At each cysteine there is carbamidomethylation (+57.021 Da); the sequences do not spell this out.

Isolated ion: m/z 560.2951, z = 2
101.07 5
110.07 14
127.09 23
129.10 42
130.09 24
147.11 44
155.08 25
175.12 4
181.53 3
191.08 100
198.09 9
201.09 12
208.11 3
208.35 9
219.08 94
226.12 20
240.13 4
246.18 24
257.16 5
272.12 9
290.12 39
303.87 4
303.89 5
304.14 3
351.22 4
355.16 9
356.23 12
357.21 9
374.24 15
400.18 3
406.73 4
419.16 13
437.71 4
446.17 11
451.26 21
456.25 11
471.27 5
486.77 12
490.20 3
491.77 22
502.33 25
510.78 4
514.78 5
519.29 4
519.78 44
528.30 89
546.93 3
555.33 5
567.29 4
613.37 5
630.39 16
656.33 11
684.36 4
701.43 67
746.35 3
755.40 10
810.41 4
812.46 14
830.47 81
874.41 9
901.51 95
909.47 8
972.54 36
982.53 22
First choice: M(ox)AAEAQKQVK
Confidence: confident
Alternative assignments: none
PTMs: oxidation on M1
Mass error: +0.2 ppm
Bonds covered: 9 of 9
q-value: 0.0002
Observed mass: 1118.576 Da
What each peak is: 101.07 immonium Q, 129.10 y1-H2O, 130.09 y1-NH3, 147.11 y1, 155.08 b2-CH4SO, 191.08 a2, 201.09 internal AE, 219.08 b2, 226.12 b3-CH4SO, 246.18 y2, 257.16 internal QK, 272.12 internal AAE, 290.12 b3, 351.22 y6++, 355.16 b4-CH4SO, 356.23 y3-H2O, 357.21 y3-NH3, 374.24 y3, 400.18 internal AEAQ, 406.73 y7-H2O++, 419.16 b4, 437.71 b8++, 451.26 y8++, 456.25 internal AQKQ, 486.77 y9++, 490.20 b5, 502.33 y4, 528.30 precursor-CH4SO++, 613.37 y5-NH3, 630.39 y5, 701.43 y6, 746.35 b7, 810.41 b8-CH4SO, 812.46 y7-H2O, 830.47 y7, 874.41 b8, 901.51 y8, 909.47 b9-CH4SO, 972.54 y9

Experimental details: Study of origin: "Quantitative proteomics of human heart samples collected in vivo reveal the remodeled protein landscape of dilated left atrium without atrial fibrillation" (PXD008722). The biological source of the sample is Homo sapiens. Experimental condition: material: right atrium biopsy; clinical group: mitral valve regurgitation; fraction: 11. Proteins were cut into peptides with trypsin. Acquisition: HCD on Q Exactive.